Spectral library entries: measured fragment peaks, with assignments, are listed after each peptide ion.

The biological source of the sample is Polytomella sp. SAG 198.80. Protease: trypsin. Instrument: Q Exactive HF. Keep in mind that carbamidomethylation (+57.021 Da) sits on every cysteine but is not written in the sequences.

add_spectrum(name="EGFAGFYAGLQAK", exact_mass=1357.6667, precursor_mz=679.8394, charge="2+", mz=[120.080,129.102,136.075,147.112,169.060,175.118,177.102,187.071,191.117,201.122,205.097,218.149,219.112,235.106,242.149,276.132,284.123,288.133,292.128,299.170,316.127,329.180,334.138,346.207,359.169,363.167,368.159,370.208,377.216,387.164,411.201,416.191,428.248,436.181,439.195,444.185,459.291,468.220,488.247,496.216,499.289,507.246,516.312,522.232,530.302,533.270,552.274,570.324,581.302,587.349,591.259,609.298,643.385,652.342,667.345,750.411,772.423,868.513,897.478,950.460,954.500,1010.484,1025.538,1299.554], rel=[18.08,2.67,4.65,1.74,2.22,2.40,2.42,7.61,1.77,1.75,1.66,2.69,1.71,1.71,2.27,3.57,2.35,9.52,3.57,3.01,11.71,10.64,10.16,9.85,5.87,1.65,3.07,3.93,3.39,11.85,1.84,8.40,1.81,2.36,5.34,16.37,7.17,2.13,1.74,4.33,1.68,3.39,29.79,2.48,5.38,2.98,2.20,2.02,7.86,45.34,3.04,8.40,3.46,3.10,4.03,77.78,6.89,6.49,36.84,23.10,100.00,12.33,58.89,23.33], ion=["immonium F","y1-H2O","immonium Y","y1","b2-H2O","","GF-CO internal","b2","FA-CO internal","y2-NH3","GF internal","y2","FA internal","YA internal","LQ internal","GFA internal","","","YAG internal","GLQ internal","b3-H2O","y3-NH3","b3","y3","","","GFY internal","AGLQ internal","","b4-H2O","","","","","AGFY internal","b5-H2O","y4","","","","y5-NH3","","y5","","","","","y6-NH3","","y6","b6-H2O","","","","","y7","","","y8","","y9","","y10",""])
Conf.: almost certain

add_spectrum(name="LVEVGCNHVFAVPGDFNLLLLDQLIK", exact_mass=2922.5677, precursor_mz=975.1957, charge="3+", mz=[185.165,213.159,270.108,342.201,357.175,389.179,417.177,470.260,486.197,501.337,514.191,531.216,540.236,568.227,583.343,616.362,627.277,644.302,715.291,729.451,740.364,757.379,768.340,786.331,796.336,799.955,819.408,842.530,853.433,857.415,870.466,872.492,881.427,885.406,909.424,913.459,920.524,932.485,941.471,943.408,955.616,980.503,984.479,997.454,1008.484,1014.442,1068.694,1088.582,1097.531,1113.510,1127.541,1155.553,1182.750,1201.657,1226.595,1259.643,1297.650,1302.716,1308.625,1325.665,1341.684,1402.796,1406.713,1598.905], rel=[3.95,3.25,5.46,4.43,3.99,3.60,4.29,6.42,2.54,2.64,5.51,10.53,2.29,3.71,4.67,7.53,4.81,17.91,4.02,20.23,3.39,8.53,3.05,5.59,6.32,8.43,13.54,33.42,2.43,5.29,9.22,3.28,4.66,18.09,17.99,3.00,3.55,5.70,3.31,8.69,41.65,4.65,9.84,3.68,24.55,21.01,14.48,21.09,11.47,27.32,4.80,18.51,8.20,11.46,73.68,23.12,14.78,15.19,6.87,100.00,7.96,8.59,23.02,70.36], ion=["a2","b2","PGD internal","b3","LDQ internal","","PGDF internal","LLDQ internal","","y4","","PGDFN internal","","","","y5","","PGDFNL internal","","y6","b14 2+","","","","","y14 2+","","y7","","","","","a8","","b8","","","","","","y8","","","","b9","","y9","","","","","b10","y10","","b11","","","","b12-NH3","b12","","","","y14"])
Conf.: almost certain

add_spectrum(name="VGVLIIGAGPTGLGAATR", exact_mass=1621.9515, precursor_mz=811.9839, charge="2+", mz=[120.081,129.102,175.119,185.165,199.180,213.160,227.175,235.119,256.165,270.181,284.196,324.228,336.119,341.255,369.250,383.266,415.203,437.310,447.220,454.340,475.260,482.334,496.344,517.270,583.392,600.325,603.778,615.307,620.366,634.303,640.417,645.364,659.343,716.354,720.319,772.428,779.384,803.441,803.852,843.469,848.369,860.441,900.487,922.422,947.519,961.392,971.526,977.485,988.495,1028.547,1032.422,1059.538,1082.538,1141.630,1146.575,1172.610,1175.631,1179.507,1205.553,1239.703,1254.718,1313.635,1370.721,1408.594], rel=[1.05,1.34,1.55,1.74,1.33,1.99,1.67,2.17,4.77,3.37,1.21,1.48,3.40,3.51,6.09,4.60,1.44,1.97,1.33,2.43,1.07,3.52,1.60,1.14,1.06,2.01,1.84,3.92,4.59,1.22,2.20,1.63,2.34,1.15,1.52,1.47,2.27,3.30,1.51,16.32,5.05,21.81,37.18,3.77,4.93,2.39,17.61,2.77,6.54,100.00,4.54,20.19,5.48,88.33,8.48,9.59,8.16,6.50,13.39,14.22,22.75,6.63,6.84,12.27], ion=["","a2","y1","VL-CO internal","LI-CO internal","VL internal","LI internal","","b3","GVL internal","IIG internal","","","a4","b4","GVLI internal","","","","a5","y5","b5","","","","","","","","","","y7","","","","","","","","y9","","","y10","","","","y11","","","y12","","","","y13","","","","","","","y14","","",""])
Conf.: almost certain

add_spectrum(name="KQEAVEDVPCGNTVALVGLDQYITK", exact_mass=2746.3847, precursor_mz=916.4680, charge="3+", mz=[248.160,258.088,361.243,407.156,429.153,457.239,512.191,524.309,530.201,543.251,556.309,560.234,566.245,577.263,583.260,600.290,611.253,629.271,635.338,643.288,652.364,662.340,672.317,676.326,683.286,685.347,690.341,700.304,705.816,714.822,741.348,750.345,754.352,761.386,767.390,770.395,782.362,784.449,788.408,791.380,796.362,800.378,813.385,847.418,856.435,860.445,871.440,880.461,882.416,888.418,899.446,925.465,937.497,953.485,956.483,970.489,1036.567,1069.524,1085.519,1094.613,1149.652,1156.525,1220.684,1319.741], rel=[3.27,1.98,3.30,1.95,6.61,2.05,12.68,7.65,4.60,2.70,12.04,1.93,1.89,3.62,2.18,4.19,6.51,4.24,4.33,2.61,10.60,2.62,3.53,2.79,5.24,8.34,4.11,4.45,16.25,16.04,7.04,6.48,4.59,2.31,17.37,6.20,6.03,4.88,5.17,2.76,1.89,26.15,2.94,2.11,2.50,5.90,9.94,20.57,5.12,3.52,82.96,3.72,100.00,4.01,3.77,4.27,51.32,4.07,4.74,12.27,29.91,11.51,68.26,12.41], ion=["y2","PC internal","y3","DQY internal","PCGN internal","b4","","y4","PCGNT internal","","b5","","","","","","","PCGNTV internal","y5-NH3","","y5","","","","","b6","","","b13-H2O 2+","b13 2+","","","","","y6","","b7-H2O","","","","","b7","","b16-H2O 2+","","","","","b8-NH3","","b8","b18-H2O 2+","y8","","","","y9","","","","y10","b10","y11","y12"])
Conf.: almost certain

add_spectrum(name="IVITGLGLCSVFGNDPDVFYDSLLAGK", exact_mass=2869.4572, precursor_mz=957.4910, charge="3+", mz=[120.081,185.165,204.134,213.159,215.140,254.149,272.159,275.171,312.154,328.114,341.218,357.248,367.234,385.245,388.255,401.213,434.167,442.265,466.301,484.314,501.337,514.294,533.249,541.340,576.285,581.328,588.369,595.350,597.396,602.296,608.275,613.351,626.282,626.417,636.417,654.421,659.345,662.843,692.314,703.393,712.427,729.276,737.307,767.505,770.381,859.501,866.460,920.436,927.524,974.522,1013.531,1022.515,1072.588,1089.556,1112.590,1202.648,1210.664,1227.620,1296.635,1301.697,1324.673,1416.732,1529.804,1581.885], rel=[3.37,3.71,3.03,3.20,2.20,3.26,4.40,7.64,4.10,2.06,3.59,2.15,2.63,3.72,7.70,11.65,8.34,4.39,2.19,6.60,3.21,8.58,2.75,2.77,2.94,3.49,11.17,2.81,5.54,3.04,2.58,8.98,5.05,3.01,3.86,14.29,3.06,6.90,2.92,15.75,9.06,2.98,3.33,7.56,3.99,13.53,41.82,5.20,5.28,24.71,81.15,5.87,5.72,88.38,22.73,97.36,8.15,23.12,9.09,33.91,100.00,82.81,27.08,30.47], ion=["immonium F","a2","y2","b2","IT internal","ITG-H2O internal","ITG internal","y3","PDV internal","DPD internal","GLGL internal","","","ITGL internal","y4","","FGND internal","","b5-H2O","b5","y5","","","","","","y6","","b6","","","","","a7","b7-H2O","b7","","y12 2+","","y7","","","","b8","","","y8","y17-NH3 2+","b9","","y9","","","","y10","","","y11","","","y12","","",""])
Conf.: almost certain

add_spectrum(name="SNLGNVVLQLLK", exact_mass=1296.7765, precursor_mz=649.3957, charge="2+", mz=[120.081,129.102,130.086,136.075,143.118,147.113,159.092,169.133,171.112,173.128,174.087,175.119,183.149,186.123,197.128,199.180,201.123,202.082,207.112,211.139,212.102,213.086,214.118,215.140,218.150,228.134,229.155,233.164,242.150,260.196,261.158,271.140,282.146,285.154,286.143,297.155,313.187,315.167,327.163,341.216,355.234,370.208,373.279,377.181,424.181,440.223,452.175,454.298,474.244,501.335,554.274,611.343,614.420,622.283,687.382,713.492,724.422,765.364,800.459,812.560,837.519,866.104,901.673,983.619], rel=[7.01,3.99,3.70,4.90,2.87,4.57,2.22,1.62,1.67,1.67,2.41,5.40,4.84,1.73,2.64,2.60,2.87,30.62,2.54,7.20,2.31,2.06,3.13,1.70,1.96,3.85,2.70,1.71,6.39,4.53,1.98,5.18,3.03,5.75,3.05,2.46,3.91,3.32,3.30,11.68,7.65,4.22,9.61,5.15,5.15,4.96,5.89,9.70,5.30,10.77,16.09,7.40,43.55,16.58,49.85,58.94,13.18,24.58,13.60,15.87,10.86,11.31,13.84,100.00], ion=["","y1-H2O","y1-NH3","","LG-CO internal","y1","","","LG internal","","a2","","","NV-CO internal","","","","b2","","","","","NV internal","","","NL internal","","","LQ internal","y2","","GNV internal","","NLG internal","","b3-H2O","NVV internal","b3","","VLQ internal","LQL internal","GNVV internal","y3","","","","","VLQL internal","","y4","","","y5","","","y6","","","","y7","","","","y9"])
Conf.: almost certain